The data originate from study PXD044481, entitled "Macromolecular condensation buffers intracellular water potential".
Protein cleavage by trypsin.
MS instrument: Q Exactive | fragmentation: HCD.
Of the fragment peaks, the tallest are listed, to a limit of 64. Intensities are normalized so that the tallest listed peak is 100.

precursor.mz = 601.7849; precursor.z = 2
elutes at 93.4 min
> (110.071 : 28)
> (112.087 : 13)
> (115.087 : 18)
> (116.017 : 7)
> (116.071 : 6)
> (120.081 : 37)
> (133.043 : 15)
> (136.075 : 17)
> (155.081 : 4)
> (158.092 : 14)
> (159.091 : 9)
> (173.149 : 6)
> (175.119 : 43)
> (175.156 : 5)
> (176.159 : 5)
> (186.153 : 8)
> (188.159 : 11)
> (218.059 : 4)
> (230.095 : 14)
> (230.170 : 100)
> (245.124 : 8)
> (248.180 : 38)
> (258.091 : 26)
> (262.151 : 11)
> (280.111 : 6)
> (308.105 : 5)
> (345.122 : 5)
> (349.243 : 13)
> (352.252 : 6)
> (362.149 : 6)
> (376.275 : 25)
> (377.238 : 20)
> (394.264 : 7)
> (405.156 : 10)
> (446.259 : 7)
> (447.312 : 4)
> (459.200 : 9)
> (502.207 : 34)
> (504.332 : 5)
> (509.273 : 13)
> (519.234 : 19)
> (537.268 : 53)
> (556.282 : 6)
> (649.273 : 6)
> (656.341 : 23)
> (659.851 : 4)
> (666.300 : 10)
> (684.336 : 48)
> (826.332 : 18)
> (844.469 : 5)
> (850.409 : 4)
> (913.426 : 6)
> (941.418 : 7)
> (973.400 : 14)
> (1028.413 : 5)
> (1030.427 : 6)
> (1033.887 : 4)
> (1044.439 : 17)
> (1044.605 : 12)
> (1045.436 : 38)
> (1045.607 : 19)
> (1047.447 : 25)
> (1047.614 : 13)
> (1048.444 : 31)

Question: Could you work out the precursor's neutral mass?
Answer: The value is 1201.555 Da, the product of (m/z − 1.00728) and 2.

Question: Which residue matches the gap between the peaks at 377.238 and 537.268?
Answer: Gap 160.030: cysteine (C) with carbamidomethylation, residue mass 160.031.

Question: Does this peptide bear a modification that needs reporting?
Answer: Yes (a TMT 6/10/11-plex tag on the N-terminus, carbamidomethylation on C2 and carbamidomethylation on C5).

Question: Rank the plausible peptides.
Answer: [TMT6plex]-FC[Carbamidomethyl]FPC[Carbamidomethyl]SR - 98%

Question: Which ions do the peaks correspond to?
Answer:
175.12 → y1
262.15 → y2
519.23 → y4
666.30 → y5
826.33 → y6
377.24 → b1
537.27 → b2
684.34 → b3
941.42 → b5
158.09 → y1-NH3
245.12 → y2-NH3
405.16 → y3-NH3
502.21 → y4-NH3
649.27 → y5-NH3
349.24 → a1
509.27 → a2
656.34 → a3
913.43 → a5
345.12 → int PC[Carbamidomethyl]S
112.09 → imm(R-NH3)
120.08 → imm(F)
133.04 → imm(C(cam))
230.17 → tag ion

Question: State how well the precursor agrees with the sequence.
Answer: Theory gives m/z 601.7860; the error is then -1.9 ppm.

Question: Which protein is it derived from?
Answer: Interferon regulatory factor 2-binding protein 1 (Irf2bp1, Q8R3Y8), residues 526 to 532; number of other genes with the same peptide: 2.